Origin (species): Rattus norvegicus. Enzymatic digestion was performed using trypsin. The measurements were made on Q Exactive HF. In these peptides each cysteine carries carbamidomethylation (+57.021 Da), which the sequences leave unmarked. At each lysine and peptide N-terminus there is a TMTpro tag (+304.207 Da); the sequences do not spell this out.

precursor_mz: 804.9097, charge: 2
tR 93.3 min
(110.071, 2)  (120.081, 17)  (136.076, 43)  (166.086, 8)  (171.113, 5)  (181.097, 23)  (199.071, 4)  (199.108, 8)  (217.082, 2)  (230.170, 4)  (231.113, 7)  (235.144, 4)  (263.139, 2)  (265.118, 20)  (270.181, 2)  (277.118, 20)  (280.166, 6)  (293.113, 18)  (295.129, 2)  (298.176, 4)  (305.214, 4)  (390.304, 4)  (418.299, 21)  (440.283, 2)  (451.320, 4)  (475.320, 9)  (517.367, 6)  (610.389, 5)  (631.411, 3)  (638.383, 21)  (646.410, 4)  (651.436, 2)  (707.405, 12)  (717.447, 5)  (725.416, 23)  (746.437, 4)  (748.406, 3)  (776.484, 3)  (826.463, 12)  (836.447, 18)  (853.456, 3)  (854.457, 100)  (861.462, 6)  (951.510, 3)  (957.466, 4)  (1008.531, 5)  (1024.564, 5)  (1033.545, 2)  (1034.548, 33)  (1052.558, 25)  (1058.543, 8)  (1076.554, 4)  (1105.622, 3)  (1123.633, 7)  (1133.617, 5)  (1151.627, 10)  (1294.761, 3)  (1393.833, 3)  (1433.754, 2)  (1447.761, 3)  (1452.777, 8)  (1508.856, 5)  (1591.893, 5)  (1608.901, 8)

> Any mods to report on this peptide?
None.

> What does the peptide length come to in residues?
It has 11 residues.

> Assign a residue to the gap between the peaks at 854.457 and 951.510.
The gap amounts to 97.053; the matching residue is proline (P) at residue mass 97.053.

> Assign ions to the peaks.
120.081: F immonium; 136.076: Y immonium; 166.086: y1; 171.113: internal PT-CO; 181.097: internal PT-H2O; 199.071: internal SE-H2O; 199.108: internal PT; 217.082: internal SE; 235.144: internal VY-CO; 263.139: internal VY; 265.118: internal YE-CO; 277.118: y2-H2O; 280.166: internal PTV-H2O; 293.113: internal YE; 295.129: y2; 298.176: internal PTV; 305.214: cleaved tag; 390.304: a1; 418.299: b1; 475.320: b2; 610.389: a3; 638.383: b3; 707.405: b4-H2O; 725.416: b4; 826.463: a5; 836.447: b5-H2O; 854.457: b5; 951.510: b6; 1024.564: a7; 1034.548: b7-H2O; 1052.558: b7; 1123.633: a8; 1133.617: b8-H2O; 1151.627: b8

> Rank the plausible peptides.
LGYSEPTVYEF (99%)

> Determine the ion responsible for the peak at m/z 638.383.
It is b3 at m/z 638.383: the first 3 residues (LGY), charge 1+.